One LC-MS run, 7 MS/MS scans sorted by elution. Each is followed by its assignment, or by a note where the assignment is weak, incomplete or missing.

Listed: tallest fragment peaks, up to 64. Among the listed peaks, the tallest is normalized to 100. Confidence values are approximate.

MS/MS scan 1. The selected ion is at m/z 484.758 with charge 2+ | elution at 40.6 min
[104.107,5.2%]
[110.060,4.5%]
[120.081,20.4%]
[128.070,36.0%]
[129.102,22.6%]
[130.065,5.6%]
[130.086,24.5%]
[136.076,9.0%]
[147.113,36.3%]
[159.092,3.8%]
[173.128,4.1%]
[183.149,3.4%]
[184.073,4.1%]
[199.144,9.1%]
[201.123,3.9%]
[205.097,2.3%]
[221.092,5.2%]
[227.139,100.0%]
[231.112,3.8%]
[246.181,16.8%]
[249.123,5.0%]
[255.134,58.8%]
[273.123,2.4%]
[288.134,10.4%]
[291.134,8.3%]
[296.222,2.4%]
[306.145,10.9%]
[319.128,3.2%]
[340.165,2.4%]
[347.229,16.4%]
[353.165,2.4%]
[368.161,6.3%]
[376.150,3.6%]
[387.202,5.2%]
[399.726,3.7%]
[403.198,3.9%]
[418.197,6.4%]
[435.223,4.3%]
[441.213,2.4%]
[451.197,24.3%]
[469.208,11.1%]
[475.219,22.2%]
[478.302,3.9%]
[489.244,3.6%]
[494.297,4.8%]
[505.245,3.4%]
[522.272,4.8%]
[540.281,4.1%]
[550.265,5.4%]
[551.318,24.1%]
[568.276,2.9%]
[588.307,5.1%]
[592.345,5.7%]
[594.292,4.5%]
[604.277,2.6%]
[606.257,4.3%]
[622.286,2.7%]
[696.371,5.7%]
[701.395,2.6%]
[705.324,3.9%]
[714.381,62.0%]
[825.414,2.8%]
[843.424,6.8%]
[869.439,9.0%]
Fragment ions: y1 +K at 147.113, y2 +V at 246.181, y3 +T at 347.229, y4 +F at 494.297, y5 +G at 551.318, y6 +Y at 714.381, y7 +E at 843.424, b2 +(+26)-VE at 255.134, b3 +Y at 418.197, b4 +G at 475.219, b5 +F at 622.286, y1-H2O at 129.102, y1-NH3 at 130.086, y6-H2O at 696.371, y7-H2O at 825.414, b5-H2O at 604.277, b6-H2O at 705.324, a2 at 227.139, a5 at 594.292, int. TV-CO at 173.128, int. TV at 201.123, int. GF at 205.097, int. YG at 221.092, int. FT-H2O at 231.112, int. FT at 249.123, int. GFT-H2O at 288.134, int. GFT at 306.145, int. YGF at 368.161, int. YGFT at 469.208, imm. F at 120.081, imm. Y at 136.076
ID: (+26)-VEYGFTVK
Posterior probability: 85%
Explained intensity: 73%

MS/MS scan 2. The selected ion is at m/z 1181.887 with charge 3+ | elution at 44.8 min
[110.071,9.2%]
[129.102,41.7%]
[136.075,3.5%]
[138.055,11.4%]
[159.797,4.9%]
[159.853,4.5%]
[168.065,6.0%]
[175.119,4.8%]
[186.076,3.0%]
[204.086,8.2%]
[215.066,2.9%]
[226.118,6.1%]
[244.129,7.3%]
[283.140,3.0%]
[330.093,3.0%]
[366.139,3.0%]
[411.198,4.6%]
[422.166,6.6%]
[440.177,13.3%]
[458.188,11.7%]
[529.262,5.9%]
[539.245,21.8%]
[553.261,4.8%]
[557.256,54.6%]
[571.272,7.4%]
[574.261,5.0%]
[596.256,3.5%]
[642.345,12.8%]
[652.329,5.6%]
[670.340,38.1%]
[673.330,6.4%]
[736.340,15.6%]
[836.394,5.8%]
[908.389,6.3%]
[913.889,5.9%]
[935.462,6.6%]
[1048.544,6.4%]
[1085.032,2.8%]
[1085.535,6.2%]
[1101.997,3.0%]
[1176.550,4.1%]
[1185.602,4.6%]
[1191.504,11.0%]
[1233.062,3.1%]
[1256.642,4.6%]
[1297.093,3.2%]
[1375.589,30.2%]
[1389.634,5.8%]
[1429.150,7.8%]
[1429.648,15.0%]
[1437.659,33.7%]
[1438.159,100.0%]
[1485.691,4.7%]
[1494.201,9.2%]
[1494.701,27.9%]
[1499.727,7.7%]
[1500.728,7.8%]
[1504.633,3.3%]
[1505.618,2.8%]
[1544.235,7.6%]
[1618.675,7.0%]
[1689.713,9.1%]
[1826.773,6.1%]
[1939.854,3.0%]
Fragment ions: y1 +R at 175.119, y6 at 736.340, y8 +GD at 908.389, y11 +PGE at 1191.504, y11^2+ at 596.256, y13 +PS at 1375.589, y14 +E at 1504.633, y15 +N at 1618.675, y16 +A at 1689.713, y17 +H at 1826.773, y17^2+ at 913.889, y18 +L at 1939.854, y26^2+ at 1437.659, y27^2+ +L at 1494.201, b2 +(fo)-AD at 215.066, b3 +D at 330.093, b4 +K at 458.188, b5 +V at 557.256, b6 +L at 670.340, b19^2+ at 1085.032, y26-NH3^2+ at 1429.150, y27-NH3^2+ at 1485.691, b4-H2O at 440.177, b5-H2O at 539.245, b6-H2O at 652.329, a5 at 529.262, a6 at 642.345, int. DK at 244.129, int. PGQ at 283.140, int. PGQQ at 411.198, int. PGQQY at 574.261, int. PGQQYV at 673.330, imm. H at 110.071, imm. Y at 136.075, b19^2+ isotope at 1085.535, y26-NH3^2+ isotope at 1429.648, y26^2+ isotope at 1438.159, y27^2+ isotope at 1494.701
ID: (fo)-ADDKVLPGQQYVYVLHANEPSPGEGDSNC(cam)VTR
Posterior probability: 40%

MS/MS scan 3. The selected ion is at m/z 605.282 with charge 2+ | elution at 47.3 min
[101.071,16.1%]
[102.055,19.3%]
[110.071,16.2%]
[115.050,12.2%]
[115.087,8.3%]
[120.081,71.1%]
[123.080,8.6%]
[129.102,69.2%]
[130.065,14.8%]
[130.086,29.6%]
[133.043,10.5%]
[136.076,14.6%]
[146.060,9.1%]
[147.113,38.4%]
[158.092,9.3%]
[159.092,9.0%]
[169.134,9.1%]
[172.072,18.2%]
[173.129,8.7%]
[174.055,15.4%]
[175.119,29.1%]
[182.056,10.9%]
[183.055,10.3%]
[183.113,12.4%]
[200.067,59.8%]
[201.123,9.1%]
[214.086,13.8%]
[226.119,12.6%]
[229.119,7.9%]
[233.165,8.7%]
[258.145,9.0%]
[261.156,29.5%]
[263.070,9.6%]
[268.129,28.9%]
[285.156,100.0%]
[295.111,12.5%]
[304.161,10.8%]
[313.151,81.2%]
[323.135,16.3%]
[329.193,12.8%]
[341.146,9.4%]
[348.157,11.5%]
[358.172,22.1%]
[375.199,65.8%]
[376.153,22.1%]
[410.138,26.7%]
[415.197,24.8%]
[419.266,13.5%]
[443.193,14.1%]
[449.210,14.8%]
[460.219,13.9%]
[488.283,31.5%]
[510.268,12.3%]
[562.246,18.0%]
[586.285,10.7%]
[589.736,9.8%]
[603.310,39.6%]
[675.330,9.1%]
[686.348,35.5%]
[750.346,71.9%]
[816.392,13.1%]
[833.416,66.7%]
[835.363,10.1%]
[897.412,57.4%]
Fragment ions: y1 +K at 147.113, y2 +N at 261.156, y3 +N at 375.199, y4 +I at 488.283, y5 +D at 603.310, y6 +M(ox) at 750.346, y7 +F at 897.412, y7^2+ at 449.210, b2 +(fo)-GN at 200.067, b3 +L at 313.151, b4 +F at 460.219, b7 +M(ox)DI at 835.363, y1-H2O at 129.102, y1-NH3 at 130.086, y3-NH3 at 358.172, y5-NH3 at 586.285, y6-CH4SO at 686.348, y7-CH4SO at 833.416, b2-H2O at 182.056, b4-NH3 at 443.193, a2 at 172.072, a3 at 285.156, int. DI-CO at 201.123, int. DI at 229.119, int. M(ox)D at 263.070, int. FM(ox) at 295.111, int. M(ox)DI at 376.153, int. FM(ox)D at 410.138, imm. F at 120.081
ID: (fo)-GNLFM(ox)DINNK
Posterior probability: 90%
Explained intensity: 69% | Protein: Kininogen-1 (Kng1, O08677)

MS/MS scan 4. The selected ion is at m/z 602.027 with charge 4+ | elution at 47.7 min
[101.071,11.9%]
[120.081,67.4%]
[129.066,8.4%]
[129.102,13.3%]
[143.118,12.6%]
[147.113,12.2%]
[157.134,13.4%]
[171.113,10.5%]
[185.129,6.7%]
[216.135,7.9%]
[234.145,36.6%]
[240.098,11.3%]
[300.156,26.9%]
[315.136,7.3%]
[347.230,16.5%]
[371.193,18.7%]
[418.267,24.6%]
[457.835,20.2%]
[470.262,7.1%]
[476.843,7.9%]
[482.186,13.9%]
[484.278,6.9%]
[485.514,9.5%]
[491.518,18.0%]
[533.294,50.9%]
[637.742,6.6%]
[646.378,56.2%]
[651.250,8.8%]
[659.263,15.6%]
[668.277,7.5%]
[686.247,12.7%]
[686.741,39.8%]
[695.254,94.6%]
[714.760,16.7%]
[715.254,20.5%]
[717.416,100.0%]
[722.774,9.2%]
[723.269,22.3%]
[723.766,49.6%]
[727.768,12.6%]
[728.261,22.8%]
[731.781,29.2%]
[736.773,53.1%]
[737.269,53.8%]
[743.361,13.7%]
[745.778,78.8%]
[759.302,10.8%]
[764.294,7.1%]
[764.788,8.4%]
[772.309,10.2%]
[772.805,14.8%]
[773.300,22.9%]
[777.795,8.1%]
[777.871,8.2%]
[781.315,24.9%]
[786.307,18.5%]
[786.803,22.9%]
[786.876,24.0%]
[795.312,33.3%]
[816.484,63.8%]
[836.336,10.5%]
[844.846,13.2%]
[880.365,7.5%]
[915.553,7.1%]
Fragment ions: y1 +K at 147.113, y2 +S at 234.145, y3 +L at 347.230, y4 +A at 418.267, y5 +D at 533.294, y6 +L at 646.378, y7 +A at 717.416, y8 +V at 816.484, y9 +V at 915.553, y14^2+ at 743.361, y15^2+ +S at 786.876, y1-H2O at 129.102, y2-H2O at 216.135, y15-H2O^2+ at 777.871, b2-NH3 at 240.098, b7-H2O at 668.277, a1 at 101.071, int. ALD at 300.156, int. ALDA at 371.193, imm. F at 120.081
ID: QQNSNGGFSSTQDTVVALDALSK and a calcium ion in place of two protons (+37.947 Da), position not fixed by the fragments
Posterior probability: 90%

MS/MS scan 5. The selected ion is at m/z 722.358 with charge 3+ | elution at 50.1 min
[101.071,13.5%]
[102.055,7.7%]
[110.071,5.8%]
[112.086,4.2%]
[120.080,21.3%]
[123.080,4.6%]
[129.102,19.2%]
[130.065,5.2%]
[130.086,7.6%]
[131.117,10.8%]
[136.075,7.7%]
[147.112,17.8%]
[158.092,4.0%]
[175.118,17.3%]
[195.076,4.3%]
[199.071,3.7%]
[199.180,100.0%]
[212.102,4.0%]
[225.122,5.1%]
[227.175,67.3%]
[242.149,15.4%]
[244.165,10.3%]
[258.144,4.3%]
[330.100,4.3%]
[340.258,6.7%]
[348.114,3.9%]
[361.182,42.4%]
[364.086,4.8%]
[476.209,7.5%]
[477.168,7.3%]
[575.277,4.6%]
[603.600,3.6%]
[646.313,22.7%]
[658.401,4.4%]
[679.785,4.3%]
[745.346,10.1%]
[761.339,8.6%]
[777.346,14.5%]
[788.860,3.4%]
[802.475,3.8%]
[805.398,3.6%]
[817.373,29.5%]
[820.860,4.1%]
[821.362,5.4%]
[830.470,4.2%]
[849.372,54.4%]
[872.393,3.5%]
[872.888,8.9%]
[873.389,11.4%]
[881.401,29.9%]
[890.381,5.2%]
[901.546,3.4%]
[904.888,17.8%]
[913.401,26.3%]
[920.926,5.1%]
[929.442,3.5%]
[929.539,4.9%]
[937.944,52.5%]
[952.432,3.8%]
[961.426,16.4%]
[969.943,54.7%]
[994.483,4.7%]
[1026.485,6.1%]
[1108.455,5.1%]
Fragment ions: no ion series assigned
ID: no confident match

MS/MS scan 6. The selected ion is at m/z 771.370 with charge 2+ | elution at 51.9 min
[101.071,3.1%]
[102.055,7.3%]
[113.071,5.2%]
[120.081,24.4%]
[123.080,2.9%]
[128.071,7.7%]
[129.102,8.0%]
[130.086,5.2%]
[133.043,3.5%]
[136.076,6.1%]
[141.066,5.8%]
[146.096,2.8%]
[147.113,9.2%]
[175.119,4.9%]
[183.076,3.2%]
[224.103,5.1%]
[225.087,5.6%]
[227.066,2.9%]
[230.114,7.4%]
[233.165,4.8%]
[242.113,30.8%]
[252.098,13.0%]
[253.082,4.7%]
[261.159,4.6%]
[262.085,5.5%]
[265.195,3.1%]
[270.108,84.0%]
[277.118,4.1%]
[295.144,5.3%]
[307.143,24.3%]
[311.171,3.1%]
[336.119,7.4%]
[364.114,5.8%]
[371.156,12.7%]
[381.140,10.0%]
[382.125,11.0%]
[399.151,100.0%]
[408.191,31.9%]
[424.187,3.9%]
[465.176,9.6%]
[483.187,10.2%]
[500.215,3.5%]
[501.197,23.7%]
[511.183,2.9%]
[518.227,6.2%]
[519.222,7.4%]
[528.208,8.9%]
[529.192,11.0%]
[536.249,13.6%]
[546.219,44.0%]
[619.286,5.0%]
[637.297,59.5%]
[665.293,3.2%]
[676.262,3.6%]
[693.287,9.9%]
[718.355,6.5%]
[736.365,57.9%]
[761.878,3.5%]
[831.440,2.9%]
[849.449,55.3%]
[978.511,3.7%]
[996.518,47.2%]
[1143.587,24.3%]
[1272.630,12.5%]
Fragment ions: y1 +K at 147.113, y2 +C(cam) at 307.143, y3 +T at 408.191, y4 +Q at 536.249, y5 +T at 637.297, y6 +V at 736.365, y7 +I at 849.449, y8 +F at 996.518, y9 +F at 1143.587, y10 +E at 1272.630, b2 +(+26)-EN at 270.108, b3 +E at 399.151, b4 +F at 546.219, b5 +F at 693.287, y1-H2O at 129.102, y1-NH3 at 130.086, y4-NH3 at 519.222, y5-H2O at 619.286, y6-H2O at 718.355, y7-H2O at 831.440, y8-H2O at 978.511, b2-H2O at 252.098, b2-NH3 at 253.082, b3-H2O at 381.140, b3-NH3 at 382.125, b4-H2O at 528.208, b4-NH3 at 529.192, b5-NH3 at 676.262, a1 at 128.071, a2 at 242.113, a3 at 371.156, a4 at 518.227, a5 at 665.293, int. TQ at 230.114, int. FI-CO at 233.165, int. FI at 261.159, int. TC(cam) at 262.085, int. EF at 277.118, int. FF at 295.144, int. EFF at 424.187, imm. Q at 101.071, imm. E at 102.055, imm. F at 120.081, imm. C(cam) at 133.043
ID: (+26)-ENEFFIVTQTC(cam)K
Posterior probability: 85%
Explained intensity: 87% | Protein: Kininogen-1 (Kng1, O08677)

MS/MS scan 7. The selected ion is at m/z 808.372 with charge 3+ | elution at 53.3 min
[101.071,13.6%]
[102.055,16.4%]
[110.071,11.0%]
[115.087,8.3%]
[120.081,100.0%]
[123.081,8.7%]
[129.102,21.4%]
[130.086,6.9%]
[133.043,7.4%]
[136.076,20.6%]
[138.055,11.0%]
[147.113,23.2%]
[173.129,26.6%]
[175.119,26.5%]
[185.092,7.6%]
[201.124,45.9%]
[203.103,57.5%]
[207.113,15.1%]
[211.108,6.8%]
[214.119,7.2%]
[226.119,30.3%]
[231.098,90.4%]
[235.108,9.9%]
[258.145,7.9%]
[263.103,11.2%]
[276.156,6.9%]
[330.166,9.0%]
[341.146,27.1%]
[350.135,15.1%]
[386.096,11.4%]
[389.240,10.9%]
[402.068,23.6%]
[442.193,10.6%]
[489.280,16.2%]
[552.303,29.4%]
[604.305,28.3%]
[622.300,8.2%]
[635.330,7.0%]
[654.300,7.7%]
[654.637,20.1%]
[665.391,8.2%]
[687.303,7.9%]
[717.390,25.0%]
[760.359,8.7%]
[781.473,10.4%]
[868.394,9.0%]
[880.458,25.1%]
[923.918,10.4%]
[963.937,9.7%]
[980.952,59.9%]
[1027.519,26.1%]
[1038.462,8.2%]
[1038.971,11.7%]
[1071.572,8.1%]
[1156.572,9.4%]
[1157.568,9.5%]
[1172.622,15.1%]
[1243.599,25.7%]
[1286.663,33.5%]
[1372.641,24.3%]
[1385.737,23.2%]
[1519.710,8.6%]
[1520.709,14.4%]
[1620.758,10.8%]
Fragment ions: y1 +R at 175.119, y3 +EK(cam) at 489.280, y4 +D at 604.305, y5 +L at 717.390, y6 +Y at 880.458, y7 +F at 1027.519, y8 +E at 1156.572, y9 +S at 1243.599, y9^2+ at 622.300, y10 +E at 1372.641, y11 +F at 1519.710, y11^2+ at 760.359, y12 +T at 1620.758, y13^2+ +D at 868.394, y15^2+ +PQ at 980.952, y16^2+ +D at 1038.462, b2 +IS at 201.124, y14-NH3^2+ at 923.918, a2 at 173.129, int. SF-CO at 207.113, int. PQ at 226.119, int. SF at 235.108, int. FD at 263.103, int. DPQ at 341.146, int. SFD at 350.135, int. PQDT at 442.193, imm. Q at 101.071, imm. E at 102.055, imm. F at 120.081, imm. Y at 136.076, y16^2+ isotope at 1038.971, y8 isotope at 1157.568, y11 isotope at 1520.709
ID: ISFDPQDTFESEFYLDEK(cam)R
Posterior probability: 45%
Next best: ISFDPQDTFESEFYLDE(cam)KR - 25%
The site of the modification is ambiguous.

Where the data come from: This sample is of Mus musculus origin. Experimental condition: material: blood plasma. The sample was digested using trypsin. Fragmentation: HCD.